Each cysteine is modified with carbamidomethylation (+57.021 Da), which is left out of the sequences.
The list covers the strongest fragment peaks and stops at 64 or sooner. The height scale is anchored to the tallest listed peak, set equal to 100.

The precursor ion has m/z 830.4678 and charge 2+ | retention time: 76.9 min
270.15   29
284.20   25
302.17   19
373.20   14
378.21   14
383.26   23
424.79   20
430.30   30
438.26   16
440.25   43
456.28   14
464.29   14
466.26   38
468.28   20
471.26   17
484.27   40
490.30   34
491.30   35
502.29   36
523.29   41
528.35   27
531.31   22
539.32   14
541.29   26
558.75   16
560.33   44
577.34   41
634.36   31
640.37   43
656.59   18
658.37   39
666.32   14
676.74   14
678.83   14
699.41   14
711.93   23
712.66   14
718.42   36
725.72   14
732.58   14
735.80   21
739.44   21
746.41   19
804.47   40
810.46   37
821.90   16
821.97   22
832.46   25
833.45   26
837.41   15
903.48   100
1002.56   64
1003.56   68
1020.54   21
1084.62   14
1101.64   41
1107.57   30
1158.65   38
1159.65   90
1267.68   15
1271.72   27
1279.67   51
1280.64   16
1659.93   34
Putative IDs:
1. TVTSLGVVADGVAPVFK	99%
Modifications: none
Error: -2.0 ppm
Bond coverage: 9 of 16
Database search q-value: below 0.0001
Protein match: WW domain-binding protein 4 (WBP4, A0A3Q1MGA6)
Taxon: Bos taurus
Measured neutral mass: 1658.921 Da
Assigned peaks:
270.15   29 [none]
284.20   25 [none]
302.17   19 [b3]
373.20   14 [none]
378.21   14 [none]
383.26   23 [none]
424.79   20 [none]
430.30   30 [none]
438.26   16 [none]
440.25   43 [none]
456.28   14 [none]
464.29   14 [none]
466.26   38 [none]
468.28   20 [none]
471.26   17 [none]
484.27   40 [b5-H2O]
490.30   34 [y4]
491.30   35 [none]
502.29   36 [b5]
523.29   41 [none]
528.35   27 [none]
531.31   22 [none]
539.32   14 [none]
541.29   26 [b6-H2O]
558.75   16 [none]
560.33   44 [none]
577.34   41 [none]
634.36   31 [none]
640.37   43 [b7-H2O]
656.59   18 [none]
658.37   39 [b7]
666.32   14 [none]
676.74   14 [none]
678.83   14 [none]
699.41   14 [none]
711.93   23 [none]
712.66   14 [none]
718.42   36 [none]
725.72   14 [none]
732.58   14 [none]
735.80   21 [none]
739.44   21 [b8-H2O]
746.41   19 [none]
804.47   40 [none]
810.46   37 [b9-H2O]
821.90   16 [none]
821.97   22 [none]
832.46   25 [y8]
833.45   26 [none]
837.41   15 [none]
903.48   100 [y9]
1002.56   64 [y10]
1003.56   68 [y10 13C]
1020.54   21 [none]
1084.62   14 [y11-NH3]
1101.64   41 [y11]
1107.57   30 [none]
1158.65   38 [y12]
1159.65   90 [none]
1267.68   15 [b14]
1271.72   27 [y13]
1279.67   51 [none]
1280.64   16 [none]
1659.93   34 [p]
Likely interfering peptide: VALVTASTDGIGFAIAR/2 at m/z 831.46, with 284.20: b3; 577.34: y5; 804.47: y8; 1020.54: y10; 1107.57: y11

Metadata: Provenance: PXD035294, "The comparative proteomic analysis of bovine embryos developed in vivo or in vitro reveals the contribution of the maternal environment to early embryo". The sample material stems from Bos taurus. Sample details: material: pool of 4 embryos; time: blastocyst. Peptides were produced with trypsin as the protease. Instrument = timsTOF.